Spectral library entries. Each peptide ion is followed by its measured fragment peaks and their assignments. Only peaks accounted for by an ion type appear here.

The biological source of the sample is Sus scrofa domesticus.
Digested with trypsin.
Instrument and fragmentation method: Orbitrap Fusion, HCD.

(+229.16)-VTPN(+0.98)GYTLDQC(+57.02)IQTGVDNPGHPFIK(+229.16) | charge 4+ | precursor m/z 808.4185
110.071 14 imm H
120.081 5 imm F
133.043 5 imm C(cam)
136.075 12 imm Y
212.102 4 int(NP)
230.170 26 tag ion
244.092 6 int(DQ)
292.140 7 int(PGH)
329.238 10 b1
330.165 5 int(TLD)
376.275 32 y1
404.123 4 int(DQC(+57.02))
430.286 24 b2
435.773 5 y5(2+)
489.360 15 y2
512.811 16 y7(2+)
569.832 6 y8(2+)
627.345 5 y9(2+)
636.428 8 y3
642.366 23 b4
699.386 20 b5
705.389 11 y11(2+)
733.481 100 y4
755.915 12 y12(2+)
810.939 5 y13-H2O(2+)
811.432 12 y13-NH3(2+)
819.945 4 y13(2+)
834.456 7 a6
862.451 22 b6
870.541 4 y5
927.565 4 y6
945.486 17 b7-H2O
963.498 16 b7
1024.614 15 y7
1076.581 8 b8
1191.609 11 b9
1319.671 5 b10
ID confidence: 98%